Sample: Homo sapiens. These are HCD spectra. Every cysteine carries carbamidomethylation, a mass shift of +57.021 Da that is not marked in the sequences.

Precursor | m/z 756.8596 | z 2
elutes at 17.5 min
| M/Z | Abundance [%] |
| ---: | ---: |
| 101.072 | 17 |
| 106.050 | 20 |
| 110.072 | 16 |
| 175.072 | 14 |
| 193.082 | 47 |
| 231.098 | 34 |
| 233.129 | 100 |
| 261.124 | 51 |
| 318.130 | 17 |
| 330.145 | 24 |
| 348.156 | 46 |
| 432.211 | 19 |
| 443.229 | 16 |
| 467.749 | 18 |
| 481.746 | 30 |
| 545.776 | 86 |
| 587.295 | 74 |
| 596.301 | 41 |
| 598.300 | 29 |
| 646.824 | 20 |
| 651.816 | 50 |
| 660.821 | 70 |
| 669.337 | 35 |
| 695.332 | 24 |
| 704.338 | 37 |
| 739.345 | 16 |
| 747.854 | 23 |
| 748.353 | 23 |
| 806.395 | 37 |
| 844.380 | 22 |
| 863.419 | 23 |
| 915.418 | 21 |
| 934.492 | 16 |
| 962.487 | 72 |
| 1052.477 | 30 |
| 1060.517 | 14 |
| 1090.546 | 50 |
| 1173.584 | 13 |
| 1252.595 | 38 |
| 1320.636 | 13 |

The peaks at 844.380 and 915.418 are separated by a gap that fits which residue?
The gap comes to 71.038. The residue that fits is alanine (A), residue mass 71.037.

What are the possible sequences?
PYSIHAHGVQTESS (high, 99%)

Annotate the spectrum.
106.050  y1 +S
193.082  y2 +S
844.380  y8
915.418  y9 +A
1052.477  y10 +H
1252.595  y12 +SI
261.124  b2 +PY
348.156  b3 +S
598.300  b5 +IH
669.337  b6 +A
806.395  b7 +H
863.419  b8 +G
432.211  b8^2+
962.487  b9 +V
481.746  b9^2+
1090.546  b10 +Q
545.776  b10^2+
596.301  b11^2+ +T
1320.636  b12 +E
660.821  b12^2+
704.338  b13^2+ +S
175.072  y2-H2O
330.145  b3-H2O
443.229  b4-H2O
1173.584  b11-H2O
587.295  b11-H2O^2+
651.816  b12-H2O^2+
695.332  b13-H2O^2+
233.129  a2
934.492  a9
747.854  precursor-H2O^2+
748.353  precursor-NH3^2+
231.098  TE internal
318.130  TES internal
101.072  Q immonium
110.072  H immonium

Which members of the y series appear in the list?
y1, y2, y8, y9, y10 and y12.

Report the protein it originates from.
Ceruloplasmin (CP, P00450), residues 831 to 844.